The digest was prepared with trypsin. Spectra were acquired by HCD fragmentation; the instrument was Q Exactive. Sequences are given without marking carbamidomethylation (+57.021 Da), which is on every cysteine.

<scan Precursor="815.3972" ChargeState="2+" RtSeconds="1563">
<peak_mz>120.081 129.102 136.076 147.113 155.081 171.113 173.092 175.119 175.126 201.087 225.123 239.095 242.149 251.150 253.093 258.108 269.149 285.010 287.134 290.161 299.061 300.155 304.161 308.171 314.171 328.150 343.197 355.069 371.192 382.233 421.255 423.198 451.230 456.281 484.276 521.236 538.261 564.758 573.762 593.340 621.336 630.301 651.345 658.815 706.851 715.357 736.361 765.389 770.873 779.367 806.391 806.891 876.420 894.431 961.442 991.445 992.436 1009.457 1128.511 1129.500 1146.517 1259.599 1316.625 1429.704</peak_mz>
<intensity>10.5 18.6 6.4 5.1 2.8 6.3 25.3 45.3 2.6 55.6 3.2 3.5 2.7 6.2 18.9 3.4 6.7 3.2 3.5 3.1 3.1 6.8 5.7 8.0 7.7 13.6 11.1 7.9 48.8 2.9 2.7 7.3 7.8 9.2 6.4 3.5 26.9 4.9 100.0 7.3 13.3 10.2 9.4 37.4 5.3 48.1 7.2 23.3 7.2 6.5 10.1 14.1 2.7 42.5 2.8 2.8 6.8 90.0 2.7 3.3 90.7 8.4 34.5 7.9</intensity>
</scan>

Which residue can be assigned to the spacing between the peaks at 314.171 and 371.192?
The spacing comes out at 57.021. That corresponds to glycine (G), residue mass 57.021.

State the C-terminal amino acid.
Residue: arginine (R).

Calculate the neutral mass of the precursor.
Using (m/z − 1.00728) × 2, the mass is 1628.780 Da.

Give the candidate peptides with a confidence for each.
AEIGLHDENISFER 99%

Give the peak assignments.
120.081: immonium F; 171.113: IG internal; 173.092: a2; 175.119: y1; 201.087: b2; 251.150: LH internal; 253.093: HD internal; 287.134: y2-NH3; 300.155: EIG internal; 304.161: y2; 308.171: GLH internal; 314.171: b3; 343.197: a4; 371.192: b4; 421.255: IGLH internal; 423.198: GLHD internal; 451.230: y3; 456.281: a5; 484.276: b5; 521.236: y4-NH3; 538.261: y4; 564.758: y9-H2O^2+; 573.762: y9^2+; 593.340: a6; 621.336: b6; 630.301: y10^2+; 651.345: y5; 658.815: y11^2+; 715.357: y12^2+; 736.361: b7; 765.389: y6; 770.873: y13-H2O^2+; 806.391: p-H2O^2+; 806.891: p-NH3^2+; 876.420: y7-H2O; 894.431: y7; 961.442: b9-H2O; 991.445: y8-H2O; 992.436: y8-NH3; 1009.457: y8; 1128.511: y9-H2O; 1146.517: y9; 1259.599: y10; 1316.625: y11; 1429.704: y12

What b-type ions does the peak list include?
b2, b3, b4, b5, b6 and b7.

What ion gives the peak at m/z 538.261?
The identity of the m/z 538.261 peak is y4: the last 4 residues (SFER), charge 1+.

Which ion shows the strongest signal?
m/z 573.762 is identified as y9^2+, representing the last 9 residues (HDENISFER), charge 2+.

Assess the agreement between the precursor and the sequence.
The computed m/z is 815.3970; the error is therefore +0.2 ppm.